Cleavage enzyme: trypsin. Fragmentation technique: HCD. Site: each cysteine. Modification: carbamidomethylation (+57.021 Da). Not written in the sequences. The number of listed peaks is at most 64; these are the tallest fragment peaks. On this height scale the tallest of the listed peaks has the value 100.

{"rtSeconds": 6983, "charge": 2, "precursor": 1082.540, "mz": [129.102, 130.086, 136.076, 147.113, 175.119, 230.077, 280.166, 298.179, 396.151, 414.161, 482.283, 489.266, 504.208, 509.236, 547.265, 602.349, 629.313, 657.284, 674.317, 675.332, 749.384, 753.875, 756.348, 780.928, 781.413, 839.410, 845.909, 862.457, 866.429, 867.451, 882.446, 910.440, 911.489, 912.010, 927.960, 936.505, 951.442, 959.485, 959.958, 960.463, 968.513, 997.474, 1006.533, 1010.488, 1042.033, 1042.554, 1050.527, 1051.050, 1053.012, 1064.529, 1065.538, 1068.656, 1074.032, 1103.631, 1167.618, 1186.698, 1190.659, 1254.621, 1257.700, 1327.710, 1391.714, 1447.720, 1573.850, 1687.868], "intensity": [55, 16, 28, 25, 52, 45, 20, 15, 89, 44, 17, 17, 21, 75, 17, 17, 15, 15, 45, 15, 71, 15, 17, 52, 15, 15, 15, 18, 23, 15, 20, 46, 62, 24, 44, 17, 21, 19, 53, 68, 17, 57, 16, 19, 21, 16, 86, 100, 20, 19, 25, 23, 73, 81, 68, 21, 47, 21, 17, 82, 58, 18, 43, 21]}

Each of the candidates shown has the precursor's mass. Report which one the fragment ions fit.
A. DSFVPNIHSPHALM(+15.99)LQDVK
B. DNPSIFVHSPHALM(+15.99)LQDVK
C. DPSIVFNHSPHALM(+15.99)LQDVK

Choice B (DNPSIFVHSPHALM(+15.99)LQDVK). Matched b and y ion counts: 10 for A, 12 for B and 10 for C.

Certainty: almost certain, 99%
Peak labels:
ion	m/z
b4-H2O	396.151
y12-CH4SO	1327.710
b5-H2O	509.236
precursor-NH3^2+	1074.032
y6	749.384
y10	1167.618
b17^2+ isotope	960.463
y12	1391.714
b9	997.474
y1-H2O	129.102
b17^2+	959.958
y11-CH4SO	1190.659
b8	910.440
b6	674.317
b2	230.077
b4	414.161
y14-CH4SO	1573.850
y1	147.113
b17-NH3^2+	951.442
M(+15.99)LQD internal	504.208
a8	882.446
y4	489.266
b7-NH3	756.348
y5	602.349
y1-NH3	130.086
y15-NH3^2+	867.451
b6-NH3	657.284